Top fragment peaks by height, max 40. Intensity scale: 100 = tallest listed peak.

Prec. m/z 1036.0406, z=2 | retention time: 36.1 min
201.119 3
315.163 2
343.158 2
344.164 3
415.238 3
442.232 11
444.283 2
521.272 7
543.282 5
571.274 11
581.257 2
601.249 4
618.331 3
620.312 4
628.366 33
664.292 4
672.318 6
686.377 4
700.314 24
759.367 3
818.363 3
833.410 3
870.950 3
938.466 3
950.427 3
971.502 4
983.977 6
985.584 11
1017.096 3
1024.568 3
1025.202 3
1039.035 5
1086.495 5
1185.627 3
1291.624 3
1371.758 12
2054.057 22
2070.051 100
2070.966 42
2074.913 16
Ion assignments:
444.283,y4
628.366,y6
985.584,y9
1371.758,y13
686.377,y13(2+)
343.158,b4
442.232,b5
571.274,b6
700.314,b7
1086.495,b11
543.282,a6
672.318,a7
First choice: DGGLVEEPTTSPFLPSPSLK
ID confidence: high
PTMs: none
Molecular formula: C93H147N21O32
Calculated monoisotopic mass: 2070.0521 Da
Matched intensity: 33%
Cleavages seen: 7 of 19
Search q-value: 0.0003
Source protein: Trinucleotide repeat-containing gene 6C protein (Tnrc6c, Q3UHC0)
Position in protein: 1024-1043
Observed mass: 2070.067 Da
Residues whose order the peaks leave open: D1-L4, P8-S11, P12-L14, P15-S16, P17-K20

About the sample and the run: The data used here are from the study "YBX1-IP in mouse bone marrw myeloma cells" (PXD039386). The sample originates from Mus musculus. Recorded for this sample: material: bone marrow myeloma cells; treatment: immunoprecipitation with anti-YBX1 antibody; extract: YBX1 immunoprecipitate, in-gel trypsin digest. Protease used: trypsin. The mass spectrometer used was Q Exactive HF, with CID as the fragmentation method.